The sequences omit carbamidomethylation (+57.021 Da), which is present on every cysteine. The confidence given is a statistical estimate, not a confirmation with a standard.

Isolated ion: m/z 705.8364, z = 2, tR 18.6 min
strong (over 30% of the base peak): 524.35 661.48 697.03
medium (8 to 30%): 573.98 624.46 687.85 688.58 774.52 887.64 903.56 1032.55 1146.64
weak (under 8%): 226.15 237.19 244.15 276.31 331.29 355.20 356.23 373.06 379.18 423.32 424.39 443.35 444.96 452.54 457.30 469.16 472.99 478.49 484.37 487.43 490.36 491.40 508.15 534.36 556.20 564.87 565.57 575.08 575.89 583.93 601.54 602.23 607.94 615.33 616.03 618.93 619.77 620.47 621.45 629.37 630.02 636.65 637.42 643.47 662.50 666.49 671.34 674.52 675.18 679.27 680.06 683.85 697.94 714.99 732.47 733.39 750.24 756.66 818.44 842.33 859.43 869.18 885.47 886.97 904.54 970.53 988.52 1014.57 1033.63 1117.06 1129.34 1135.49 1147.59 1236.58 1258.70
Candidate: YTNEEIHTFTR
Assignment confidence: 99%
Also possible: -
Intensity explained: 69%
Precursor neutral mass: 1409.658 Da
Order not shown by the fragments: none
Annotation:
379.18: b3
423.32: y3
424.39: y3 M+1
490.36: b4-H2O
524.35: y4
573.98: y9(2+)
624.46: y10(2+)
637.42: b5
643.47: y5-H2O
661.48: y5
662.50: y5 M+1
697.03: parent-H2O(2+)
732.47: b6-H2O
774.52: y6
859.43: a7
885.47: y7-H2O
887.64: b7
903.56: y7
904.54: y7 M+1
970.53: b8-H2O
988.52: b8
1014.57: y8-H2O
1032.55: y8
1033.63: y8 M+1
1135.49: b9
1146.64: y9
1147.59: y9 M+1
1236.58: b10

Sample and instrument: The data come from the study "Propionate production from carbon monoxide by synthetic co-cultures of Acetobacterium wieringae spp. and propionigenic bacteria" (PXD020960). The study's record names Acetobacterium wieringae and Anaerotignum neopropionicum DSM 3847. The sample: strain: Acetobacterium wieringae strain JM + Anaerotignum neopropionicum DSM 3847; material: cell pellet; treatment: carbon monoxide with 20 mM acetate; medium: basal medium with 1 mM formate, 0.1 g/L yeast extract, 20 mM acetate, CO/N2/CO2 (50:30:20) headspace; time: day 4; extract: SDS lysate, in-gel trypsin digest; fraction: gel slice 1. The sample was digested using trypsin. The spectra come from LTQ Orbitrap, and fragmentation was by CID. Low-resolution MS/MS; allow 0.5 m/z on fragment masses.